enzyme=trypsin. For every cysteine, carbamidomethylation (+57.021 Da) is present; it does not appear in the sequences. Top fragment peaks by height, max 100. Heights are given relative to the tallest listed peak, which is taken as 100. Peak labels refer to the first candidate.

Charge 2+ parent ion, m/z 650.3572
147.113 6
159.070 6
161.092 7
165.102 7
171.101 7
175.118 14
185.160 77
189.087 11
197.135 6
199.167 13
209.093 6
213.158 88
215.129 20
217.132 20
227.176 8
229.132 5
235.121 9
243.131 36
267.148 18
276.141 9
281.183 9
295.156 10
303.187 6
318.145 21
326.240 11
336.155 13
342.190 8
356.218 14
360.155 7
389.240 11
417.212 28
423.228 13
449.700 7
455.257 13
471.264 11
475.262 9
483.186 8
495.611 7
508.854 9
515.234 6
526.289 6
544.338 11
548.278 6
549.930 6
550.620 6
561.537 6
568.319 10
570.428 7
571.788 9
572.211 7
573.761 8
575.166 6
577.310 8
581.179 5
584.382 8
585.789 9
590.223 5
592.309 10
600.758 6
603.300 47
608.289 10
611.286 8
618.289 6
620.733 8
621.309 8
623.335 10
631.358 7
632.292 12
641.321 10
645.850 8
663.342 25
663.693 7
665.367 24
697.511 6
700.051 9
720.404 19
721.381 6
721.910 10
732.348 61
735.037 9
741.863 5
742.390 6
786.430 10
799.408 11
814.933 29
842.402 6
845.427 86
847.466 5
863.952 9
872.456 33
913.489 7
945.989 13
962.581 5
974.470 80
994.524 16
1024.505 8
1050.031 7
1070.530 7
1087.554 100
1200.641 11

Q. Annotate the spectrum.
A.
mz,ion
175.118,y1 +R
603.300,y4 +WNQ
732.348,y5 +E
845.427,y6 +L
974.470,y7 +E
1087.554,y8 +L
1200.641,y9 +L
213.158,b2 +VL
326.240,b3 +L
1070.530,y8-NH3
592.309,y9-NH3^2+
356.218,LLE internal

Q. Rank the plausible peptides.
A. VLLELEWNQR, probability 99%

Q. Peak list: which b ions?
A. b2 and b3.

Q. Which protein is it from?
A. CID domain-containing protein (TGME49_272760, S8EYU4), residues 427 to 436.